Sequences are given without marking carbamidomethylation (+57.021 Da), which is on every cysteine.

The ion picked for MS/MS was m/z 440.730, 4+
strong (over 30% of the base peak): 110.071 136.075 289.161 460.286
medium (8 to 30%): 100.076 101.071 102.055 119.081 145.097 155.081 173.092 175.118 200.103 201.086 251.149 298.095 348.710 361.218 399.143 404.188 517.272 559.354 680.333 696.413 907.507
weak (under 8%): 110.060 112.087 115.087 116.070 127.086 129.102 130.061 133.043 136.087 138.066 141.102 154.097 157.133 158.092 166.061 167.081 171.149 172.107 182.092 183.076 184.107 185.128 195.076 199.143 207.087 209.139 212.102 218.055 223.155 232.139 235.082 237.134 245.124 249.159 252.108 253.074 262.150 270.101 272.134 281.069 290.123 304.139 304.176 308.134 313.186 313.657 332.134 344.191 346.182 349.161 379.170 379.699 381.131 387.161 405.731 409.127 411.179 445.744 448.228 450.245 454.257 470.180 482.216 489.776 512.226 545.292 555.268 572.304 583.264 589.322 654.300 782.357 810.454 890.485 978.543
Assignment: ATCHLAQAPNHVVVSR [0.99]
Chemical formula: C74H122N26O22S
Share of listed intensity explained: 65%
Cleavages seen: 13 of 15
Measured neutral mass: 1758.891 Da
Order not shown by the fragments: A1-T2, C3-H4
Fragment annotation:
y1+: 175.118
y2+: 262.150
y3+: 361.218
y4+: 460.286
y5+: 559.354
y6+: 696.413
y6++: 348.710
y7+: 810.454
y7++: 405.731
y8+: 907.507
y8++: 454.257
y9+: 978.543
y9++: 489.776
y11++: 589.322
b2+: 173.092
b4+: 470.180
b5+: 583.264
b6+: 654.300
b7+: 782.357
y1-NH3+: 158.092
y2-NH3+: 245.124
y3-NH3+: 344.191
y3-H2O++: 172.107
y8-NH3+: 890.485
y8-NH3++: 445.744
y10-NH3++: 545.292
b2-H2O+: 155.081
a2+: 145.097
a5+: 555.268
LA-CO internal: 157.133
VV-CO internal: 171.149
PN-CO internal: 184.107
LA internal: 185.128
VV internal: 199.143
AQ internal: 200.103
HV-CO internal: 209.139
PN internal: 212.102
HL-CO internal: 223.155
HV internal: 237.134
HL internal: 251.149
NH internal: 252.108
CH-CO internal: 270.101
CH internal: 298.095
LAQ internal: 313.186
PNH internal: 349.161
TCH-H2O internal: 381.131
TCH internal: 399.143
CHL internal: 411.179
PNHV internal: 448.228
HLAQ internal: 450.245
CHLA internal: 482.216
TCHL internal: 512.226
Imm-Q: 101.071
Imm-H: 110.071
Imm-R-NH3: 112.087
Imm-C(cam): 133.043

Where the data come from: The sample originates from Rattus norvegicus. The study defines the protein composition of scent marks deposited by female rats and compares it with voided urine and clitoral gland extracts to identify the tissue origin of scent proteins. Samples come from Brown Norway and Wistar Han laboratory females and from wild-caught females, and were analysed by label-free quantitative proteomics. Experimental condition: method: nanoLC-MS/MS, data-dependent acquisition, label-free. The digesting enzyme was trypsin.